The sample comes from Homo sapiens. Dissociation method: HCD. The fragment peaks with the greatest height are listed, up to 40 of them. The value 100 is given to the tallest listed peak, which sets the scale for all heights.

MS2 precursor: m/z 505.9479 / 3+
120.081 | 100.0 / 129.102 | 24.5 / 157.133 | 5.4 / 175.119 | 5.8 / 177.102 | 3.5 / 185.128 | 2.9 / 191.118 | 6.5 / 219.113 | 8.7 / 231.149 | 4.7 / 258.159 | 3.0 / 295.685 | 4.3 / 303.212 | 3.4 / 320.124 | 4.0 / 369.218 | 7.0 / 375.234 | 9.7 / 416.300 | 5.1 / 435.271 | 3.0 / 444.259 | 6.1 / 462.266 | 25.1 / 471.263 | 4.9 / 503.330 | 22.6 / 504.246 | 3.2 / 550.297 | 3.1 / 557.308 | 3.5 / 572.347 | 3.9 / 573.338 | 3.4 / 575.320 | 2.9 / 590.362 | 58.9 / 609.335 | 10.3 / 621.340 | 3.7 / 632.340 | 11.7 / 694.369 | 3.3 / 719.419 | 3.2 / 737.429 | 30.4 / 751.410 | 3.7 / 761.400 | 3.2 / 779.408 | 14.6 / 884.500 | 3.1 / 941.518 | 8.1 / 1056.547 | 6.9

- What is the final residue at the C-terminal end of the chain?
  The residue is lysine (K).

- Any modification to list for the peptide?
  Modifications to report: none.

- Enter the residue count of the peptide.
  13 residues.

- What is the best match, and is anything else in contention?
  #1 KFALDGFFSSIRK | very high, 99%

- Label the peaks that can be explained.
  y2 = 303.212, y3 = 416.300, y4 = 503.330, y5 = 590.362, y5++ = 295.685, y6 = 737.429, y6++ = 369.218, y7 = 884.500, y8 = 941.518, y8++ = 471.263, y9 = 1056.547, y12++ = 694.369, b5 = 575.320, b6 = 632.340, b7 = 779.408, y1-H2O = 129.102, y5-H2O = 572.347, y5-NH3 = 573.338, y6-H2O = 719.419, b2-H2O = 258.159, b5-H2O = 557.308, b7-H2O = 761.400, a7 = 751.410, int AL-CO = 157.133, int AL = 185.128, int FA-CO = 191.118, int FA = 219.113, int DGF = 320.124, int SSIR = 444.259, Imm-F = 120.081

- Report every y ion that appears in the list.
  y2, y3, y4, y5, y6, y7, y8, y9 and y12.